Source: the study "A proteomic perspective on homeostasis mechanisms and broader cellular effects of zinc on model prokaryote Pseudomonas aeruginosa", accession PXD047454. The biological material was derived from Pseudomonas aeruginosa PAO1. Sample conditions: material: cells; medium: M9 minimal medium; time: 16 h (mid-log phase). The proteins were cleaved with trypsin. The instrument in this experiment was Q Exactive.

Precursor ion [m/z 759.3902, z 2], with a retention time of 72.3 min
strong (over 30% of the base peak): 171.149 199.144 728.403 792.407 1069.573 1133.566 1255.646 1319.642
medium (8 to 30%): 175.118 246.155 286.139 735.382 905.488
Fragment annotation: 175.12 is y1, 246.16 is y2, 735.38 is y6, 792.41 is y7, 905.49 is y8, 1133.57 is y11, 1319.64 is y13, 199.14 is b2, 728.40 is y7-CH4SO, 1069.57 is y11-CH4SO, 1255.65 is y13-CH4SO, 171.15 is a2, 286.14 is VGE internal
Leading candidate: VVGEGGNLGM[Oxidation]TQLAR [99%]
Elemental formula: C62H108N20O22S
Precursor error: -0.6 ppm
Matched intensity: 100%
Bonds covered: 7 of 14
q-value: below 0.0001
Residues whose order the peaks leave open: G3-E4, G5-N7, M10-L13